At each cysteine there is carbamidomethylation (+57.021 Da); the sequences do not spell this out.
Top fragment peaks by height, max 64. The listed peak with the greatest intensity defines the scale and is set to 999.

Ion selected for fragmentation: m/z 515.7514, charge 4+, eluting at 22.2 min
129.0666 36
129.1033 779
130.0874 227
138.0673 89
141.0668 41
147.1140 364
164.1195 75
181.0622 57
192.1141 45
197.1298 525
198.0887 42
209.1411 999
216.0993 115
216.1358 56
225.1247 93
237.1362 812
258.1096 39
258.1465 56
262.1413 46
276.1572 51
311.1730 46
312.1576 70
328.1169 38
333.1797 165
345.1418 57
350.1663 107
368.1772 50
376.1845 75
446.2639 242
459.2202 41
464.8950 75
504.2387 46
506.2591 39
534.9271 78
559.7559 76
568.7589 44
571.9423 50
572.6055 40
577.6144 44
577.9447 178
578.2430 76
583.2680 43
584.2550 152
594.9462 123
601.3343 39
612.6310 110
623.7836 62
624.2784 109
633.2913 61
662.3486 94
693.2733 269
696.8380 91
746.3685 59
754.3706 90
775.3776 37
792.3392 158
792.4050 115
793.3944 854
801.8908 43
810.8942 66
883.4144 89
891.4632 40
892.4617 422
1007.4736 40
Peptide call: (-18.01)-ELSQEVKQESKVDSDNDK
ID confidence: 70%
Observed mass: 2058.976 Da
Ion assignments: 147.11 (y1), 262.14 (y2), 376.18 (y3), 578.24 (y5), 693.27 (y6), 792.34 (y7), 1007.47 (y9), 504.24 (y9^2+), 568.76 (y10^2+), 696.84 (y12^2+), 464.90 (y12^3+), 746.37 (y13^2+), 810.89 (y14^2+), 612.63 (y16^3+), 225.12 (b2), 312.16 (b3), 129.10 (y1-H2O), 130.09 (y1-NH3), 559.76 (y10-H2O^2+), 623.78 (y11-H2O^2+), 624.28 (y11-NH3^2+), 801.89 (y14-H2O^2+), 197.13 (a2), 345.14 (internal-SQE)

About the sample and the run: organism=Trichoplusia ni. The sample: strain: High Five cells; material: purified recombinant human UBR4/KCMF1/CALM1 complex with copurified insect proteins; extract: HisTrap affinity and size-exclusion purification. Digested with trypsin. MS2 spectra: HCD, acquired on Orbitrap Exploris 480.